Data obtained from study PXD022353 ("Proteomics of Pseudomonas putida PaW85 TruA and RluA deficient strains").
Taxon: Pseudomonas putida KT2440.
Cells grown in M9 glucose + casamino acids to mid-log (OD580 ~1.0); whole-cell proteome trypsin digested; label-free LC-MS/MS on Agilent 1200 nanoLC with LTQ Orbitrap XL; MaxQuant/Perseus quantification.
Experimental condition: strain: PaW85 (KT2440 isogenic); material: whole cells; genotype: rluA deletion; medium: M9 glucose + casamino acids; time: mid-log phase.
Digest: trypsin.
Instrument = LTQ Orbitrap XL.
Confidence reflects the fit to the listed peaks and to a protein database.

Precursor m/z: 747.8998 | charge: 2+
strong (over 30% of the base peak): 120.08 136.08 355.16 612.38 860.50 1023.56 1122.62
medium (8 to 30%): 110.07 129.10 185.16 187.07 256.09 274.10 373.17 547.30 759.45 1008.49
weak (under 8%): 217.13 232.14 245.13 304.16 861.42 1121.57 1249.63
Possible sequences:
* GESVVYTFPLGIGR (0.99)
PTMs: none; Elemental formula: C69H107N17O20; Theoretical neutral mass: 1493.7878 Da; Precursor mass error: -1.9 ppm; Bonds covered: 8 of 13; Protein match: L,D-TPase catalytic domain-containing protein (PP_2320, Q88KH0); Location: 115-128; Measured neutral mass: 1493.785 Da
Assigned peaks: 120.08 = Imm-F | 136.08 = Imm-Y | 187.07 = b2 | 217.13 = internal FP-CO | 232.14 = y2 | 245.13 = internal FP | 256.09 = b3-H2O | 274.10 = b3 | 355.16 = b4-H2O | 373.17 = b4 | 612.38 = y6 | 759.45 = y7 | 860.50 = y8 | 1023.56 = y9 | 1122.62 = y10